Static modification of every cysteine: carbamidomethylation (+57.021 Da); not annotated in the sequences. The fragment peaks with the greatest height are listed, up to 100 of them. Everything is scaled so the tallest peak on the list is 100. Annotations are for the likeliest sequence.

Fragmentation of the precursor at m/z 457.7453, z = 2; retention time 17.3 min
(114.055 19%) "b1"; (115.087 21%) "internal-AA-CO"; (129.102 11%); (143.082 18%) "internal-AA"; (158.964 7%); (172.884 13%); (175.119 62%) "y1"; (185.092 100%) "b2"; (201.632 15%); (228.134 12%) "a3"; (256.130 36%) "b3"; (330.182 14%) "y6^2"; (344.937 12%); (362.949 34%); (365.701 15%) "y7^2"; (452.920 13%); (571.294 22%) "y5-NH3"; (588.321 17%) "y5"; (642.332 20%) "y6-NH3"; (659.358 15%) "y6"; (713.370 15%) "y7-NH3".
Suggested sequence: [Acetyl]-AAAAGEARR 0.99
Mods: acetylation on the N-terminus
Molecular formula: C36H63N15O13
Calculated monoisotopic mass: 913.4730 Da
Explained intensity: 79%
Backbone bonds with an ion: 5 of 8
Protein match: Dihydropteridine reductase (QDPR, A0A9L0RPX9)
Position in protein: 2-10
Order taken from the database: G5-R8

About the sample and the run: The sample comes from Equus caballus. Experimental condition: material: synovial fluid; extract: ProteoMiner depleted. Enzymatic digestion was performed using trypsin. The mass spectrometer used for acquisition was Q Exactive.